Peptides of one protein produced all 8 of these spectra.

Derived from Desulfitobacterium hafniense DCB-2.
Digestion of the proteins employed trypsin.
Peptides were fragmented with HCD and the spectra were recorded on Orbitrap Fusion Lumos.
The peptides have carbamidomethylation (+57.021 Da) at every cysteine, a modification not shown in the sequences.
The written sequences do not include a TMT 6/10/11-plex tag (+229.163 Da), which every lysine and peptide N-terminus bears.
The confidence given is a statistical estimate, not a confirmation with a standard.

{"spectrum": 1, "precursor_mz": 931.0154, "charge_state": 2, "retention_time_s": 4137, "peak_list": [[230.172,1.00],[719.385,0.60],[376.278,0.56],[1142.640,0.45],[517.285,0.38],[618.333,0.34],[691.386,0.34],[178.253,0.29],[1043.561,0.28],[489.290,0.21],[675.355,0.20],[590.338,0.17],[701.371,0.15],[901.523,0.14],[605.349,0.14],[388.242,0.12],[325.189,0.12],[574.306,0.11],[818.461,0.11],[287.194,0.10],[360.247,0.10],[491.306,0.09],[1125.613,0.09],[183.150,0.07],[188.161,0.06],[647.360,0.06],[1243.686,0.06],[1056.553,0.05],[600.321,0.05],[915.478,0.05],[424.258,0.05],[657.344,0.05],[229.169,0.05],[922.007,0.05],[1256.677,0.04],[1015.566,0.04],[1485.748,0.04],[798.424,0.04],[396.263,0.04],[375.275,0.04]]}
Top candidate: GTETTPINVNNDK (confidence 0.99)
Peaks accounted for: {"y1": 376.278, "y2": 491.306, "y3": 605.349, "y5": 818.461, "y9": 1243.686, "b1": 287.194, "b2": 388.242, "b3": 517.285, "b4": 618.333, "b5": 719.385, "b8": 1043.561, "b9": 1142.640, "b10": 1256.677, "b12": 1485.748, "y6-NH3": 915.478, "b4-H2O": 600.321, "b5-H2O": 701.371, "b6-H2O": 798.424, "b9-NH3": 1125.613, "a2": 360.247, "a3": 489.290, "a4": 590.338, "a5": 691.386, "a8": 1015.566, "precursor-H2O 2+": 922.007, "internal PIN": 325.189, "internal PINV": 424.258, "cleaved tag": 230.172}

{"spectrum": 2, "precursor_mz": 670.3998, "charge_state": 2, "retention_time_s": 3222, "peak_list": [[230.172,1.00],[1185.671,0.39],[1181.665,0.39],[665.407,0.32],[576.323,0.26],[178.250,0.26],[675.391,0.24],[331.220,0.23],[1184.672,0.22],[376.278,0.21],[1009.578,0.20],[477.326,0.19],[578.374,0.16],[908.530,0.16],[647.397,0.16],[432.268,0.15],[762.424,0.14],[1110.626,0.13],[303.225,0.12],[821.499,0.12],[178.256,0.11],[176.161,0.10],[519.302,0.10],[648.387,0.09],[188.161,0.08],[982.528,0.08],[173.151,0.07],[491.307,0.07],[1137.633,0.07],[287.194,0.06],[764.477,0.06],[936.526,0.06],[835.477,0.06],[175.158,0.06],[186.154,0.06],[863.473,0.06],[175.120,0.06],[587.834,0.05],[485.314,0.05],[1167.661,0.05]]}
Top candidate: TTSGVSTTK (confidence 0.99)
Peaks accounted for: {"y1": 376.278, "y2": 477.326, "y3": 578.374, "y4": 665.407, "y5": 764.477, "y6": 821.499, "y7": 908.530, "y8": 1009.578, "b1": 331.220, "b2": 432.268, "b3": 519.302, "b4": 576.323, "b5": 675.391, "b6": 762.424, "b7": 863.473, "y4-H2O": 647.397, "y4-NH3": 648.387, "a1": 303.225, "a3": 491.307, "a7": 835.477, "cleaved tag": 230.172}

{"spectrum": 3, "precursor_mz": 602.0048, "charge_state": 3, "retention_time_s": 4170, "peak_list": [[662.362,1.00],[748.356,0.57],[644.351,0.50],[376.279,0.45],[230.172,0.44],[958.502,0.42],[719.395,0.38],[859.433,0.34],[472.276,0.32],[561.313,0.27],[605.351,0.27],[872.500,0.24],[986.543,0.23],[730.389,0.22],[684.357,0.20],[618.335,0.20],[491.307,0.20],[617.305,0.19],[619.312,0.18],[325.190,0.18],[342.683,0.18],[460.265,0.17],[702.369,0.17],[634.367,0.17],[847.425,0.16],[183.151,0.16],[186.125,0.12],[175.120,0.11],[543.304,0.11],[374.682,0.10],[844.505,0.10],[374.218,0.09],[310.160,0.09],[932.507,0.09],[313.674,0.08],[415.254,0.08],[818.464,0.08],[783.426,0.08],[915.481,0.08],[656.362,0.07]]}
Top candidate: TETTPINVNNDK (confidence 0.99)
Peaks accounted for: {"y1": 376.279, "y2": 491.307, "y3": 605.351, "y4": 719.395, "y5": 818.464, "y6": 932.507, "b2": 460.265, "b3": 561.313, "b4": 662.362, "b6": 872.500, "b7": 986.543, "y4-NH3": 702.369, "y6-NH3": 915.481, "b3-H2O": 543.304, "b4-H2O": 644.351, "a4": 634.367, "a6": 844.505, "internal PIN": 325.190, "cleaved tag": 230.172}

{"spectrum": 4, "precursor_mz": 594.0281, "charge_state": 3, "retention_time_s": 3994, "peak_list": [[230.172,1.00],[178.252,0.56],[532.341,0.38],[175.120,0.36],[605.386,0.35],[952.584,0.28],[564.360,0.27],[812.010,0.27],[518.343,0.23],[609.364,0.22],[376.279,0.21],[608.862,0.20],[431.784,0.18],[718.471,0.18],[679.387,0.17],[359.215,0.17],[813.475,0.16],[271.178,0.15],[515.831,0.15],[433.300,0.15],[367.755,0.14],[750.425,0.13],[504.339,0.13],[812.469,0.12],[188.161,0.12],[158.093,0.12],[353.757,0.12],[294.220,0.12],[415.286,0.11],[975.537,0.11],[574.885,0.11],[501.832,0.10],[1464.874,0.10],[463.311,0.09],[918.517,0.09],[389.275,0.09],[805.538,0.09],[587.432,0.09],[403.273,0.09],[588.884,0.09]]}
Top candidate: KFAGPAADTSK (confidence 0.99)
Peaks accounted for: {"y1": 376.279, "y2": 463.311, "y3": 564.360, "y4": 679.387, "y5": 750.425, "y7": 918.517, "y8": 975.537, "b1": 587.432, "b1 2+": 294.220, "b2 2+": 367.755, "b3": 805.538, "b3 2+": 403.273, "b4 2+": 431.784, "b6 2+": 515.831, "b8 2+": 608.862, "cleaved tag": 230.172, "b8 2+ M+1": 609.364}

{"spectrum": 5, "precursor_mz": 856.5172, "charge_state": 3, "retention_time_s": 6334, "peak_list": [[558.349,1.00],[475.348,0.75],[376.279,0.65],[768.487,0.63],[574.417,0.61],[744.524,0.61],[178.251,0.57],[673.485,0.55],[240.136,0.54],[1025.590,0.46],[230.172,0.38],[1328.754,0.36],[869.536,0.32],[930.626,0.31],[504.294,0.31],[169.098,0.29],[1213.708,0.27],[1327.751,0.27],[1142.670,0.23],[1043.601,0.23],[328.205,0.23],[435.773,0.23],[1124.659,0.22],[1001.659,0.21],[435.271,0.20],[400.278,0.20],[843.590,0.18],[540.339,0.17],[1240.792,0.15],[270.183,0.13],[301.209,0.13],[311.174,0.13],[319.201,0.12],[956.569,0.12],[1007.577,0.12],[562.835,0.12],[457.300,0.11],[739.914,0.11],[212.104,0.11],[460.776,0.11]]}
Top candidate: AVGTPLTSSVANPAAASVAVVVK (confidence 0.99)
Peaks accounted for: {"y1": 376.279, "y2": 475.348, "y3": 574.417, "y4": 673.485, "y5": 744.524, "y6": 843.590, "y7": 930.626, "y8": 1001.659, "y11": 1240.792, "b1": 301.209, "b2": 400.278, "b3": 457.300, "b4": 558.349, "b6": 768.487, "b7": 869.536, "b8": 956.569, "b9": 1043.601, "b10": 1142.670, "b11": 1213.708, "b12": 1327.751, "b4-H2O": 540.339, "b9-H2O": 1025.590, "b10-H2O": 1124.659, "internal PA": 169.098, "internal NP": 212.104, "internal PAA": 240.136, "internal VAV": 270.183, "internal PAAA": 311.174, "cleaved tag": 230.172, "b12 M+1": 1328.754}

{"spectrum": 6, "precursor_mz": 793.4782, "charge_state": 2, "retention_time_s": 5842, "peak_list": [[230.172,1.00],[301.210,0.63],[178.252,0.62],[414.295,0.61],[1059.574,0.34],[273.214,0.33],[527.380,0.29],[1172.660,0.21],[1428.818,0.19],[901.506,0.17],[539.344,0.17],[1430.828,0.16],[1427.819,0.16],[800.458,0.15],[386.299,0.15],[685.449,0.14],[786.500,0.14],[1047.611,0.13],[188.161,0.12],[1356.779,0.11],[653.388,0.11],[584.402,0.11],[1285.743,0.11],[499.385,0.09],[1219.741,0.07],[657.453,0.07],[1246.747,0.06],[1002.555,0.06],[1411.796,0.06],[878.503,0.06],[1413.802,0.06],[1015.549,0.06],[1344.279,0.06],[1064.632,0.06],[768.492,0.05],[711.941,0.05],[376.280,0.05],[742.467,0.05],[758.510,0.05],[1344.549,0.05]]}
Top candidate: ALLGTTFNKY (confidence 0.99)
Peaks accounted for: {"y2": 539.344, "y3": 653.388, "y4": 800.458, "y5": 901.506, "y6": 1002.555, "y7": 1059.574, "y8": 1172.660, "y9": 1285.743, "b1": 301.210, "b2": 414.295, "b3": 527.380, "b4": 584.402, "b5": 685.449, "b6": 786.500, "b8": 1047.611, "b6-H2O": 768.492, "a1": 273.214, "a2": 386.299, "a3": 499.385, "a5": 657.453, "cleaved tag": 230.172}

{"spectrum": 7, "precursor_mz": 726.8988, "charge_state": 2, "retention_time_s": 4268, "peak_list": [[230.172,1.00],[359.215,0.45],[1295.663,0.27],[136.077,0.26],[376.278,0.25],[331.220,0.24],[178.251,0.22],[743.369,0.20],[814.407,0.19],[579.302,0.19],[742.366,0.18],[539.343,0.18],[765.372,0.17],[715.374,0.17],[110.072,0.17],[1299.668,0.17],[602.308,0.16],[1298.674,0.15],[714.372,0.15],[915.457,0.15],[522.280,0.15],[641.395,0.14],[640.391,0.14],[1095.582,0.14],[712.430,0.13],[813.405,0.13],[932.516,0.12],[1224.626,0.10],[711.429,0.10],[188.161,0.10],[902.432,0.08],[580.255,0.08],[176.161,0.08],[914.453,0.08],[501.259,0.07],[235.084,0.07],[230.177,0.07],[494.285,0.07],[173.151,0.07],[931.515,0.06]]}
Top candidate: Q[+0.9840]YGYATYK (confidence 0.99)
Peaks accounted for: {"y1": 376.278, "y2": 539.343, "y3": 640.391, "y4": 711.429, "y6": 931.515, "b1": 359.215, "b2": 522.280, "b3": 579.302, "b4": 742.366, "b5": 813.405, "b6": 914.453, "a1": 331.220, "a2": 494.285, "a4": 714.372, "Y immonium": 136.077, "cleaved tag": 230.172}

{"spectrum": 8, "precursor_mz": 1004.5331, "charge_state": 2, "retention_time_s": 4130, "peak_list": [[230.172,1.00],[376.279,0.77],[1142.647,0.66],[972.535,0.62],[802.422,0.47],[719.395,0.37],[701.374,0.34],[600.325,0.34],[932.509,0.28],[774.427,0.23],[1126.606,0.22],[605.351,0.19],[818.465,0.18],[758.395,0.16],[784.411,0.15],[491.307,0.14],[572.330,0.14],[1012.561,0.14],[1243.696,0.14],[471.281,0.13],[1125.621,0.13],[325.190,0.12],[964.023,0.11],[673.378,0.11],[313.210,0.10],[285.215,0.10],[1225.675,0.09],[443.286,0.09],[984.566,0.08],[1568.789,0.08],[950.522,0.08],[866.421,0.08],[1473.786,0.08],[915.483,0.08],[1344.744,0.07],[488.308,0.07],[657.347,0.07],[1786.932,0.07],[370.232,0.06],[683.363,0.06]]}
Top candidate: M[+15.9949]GTETTPINVNNDK (confidence 0.99)
Peaks accounted for: {"y1": 376.279, "y2": 491.307, "y3": 605.351, "y4": 719.395, "y5": 818.465, "y6": 932.509, "y8": 1142.647, "y9": 1243.696, "y10": 1344.744, "y11": 1473.786, "b6": 866.421, "y6-NH3": 915.483, "y8-NH3": 1125.621, "y9-H2O": 1225.675, "b2-CH4SO": 370.232, "b3-CH4SO": 471.281, "b4-CH4SO": 600.325, "b5-CH4SO": 701.374, "b6-CH4SO": 802.422, "b8-CH4SO": 1012.561, "b9-CH4SO": 1126.606, "b13-CH4SO": 1568.789, "precursor-CH4SO 2+": 972.535, "internal PIN": 325.190, "cleaved tag": 230.172}

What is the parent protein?
Putative cell wall binding repeat 2-containing protein (Dhaf_4483, B8FWI6).

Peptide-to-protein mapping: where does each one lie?
KFAGPAADTSK (326-336), QYGYATYK (420-427), TTSGVSTTK (485-493), MGTETTPINVNNDK (824-837), GTETTPINVNNDK (825-837), TETTPINVNNDK (826-837), AVGTPLTSSVANPAAASVAVVVK (997-1019), ALLGTTFNKY (1046-1055).

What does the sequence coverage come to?
75 of 1135 residues covered (7%).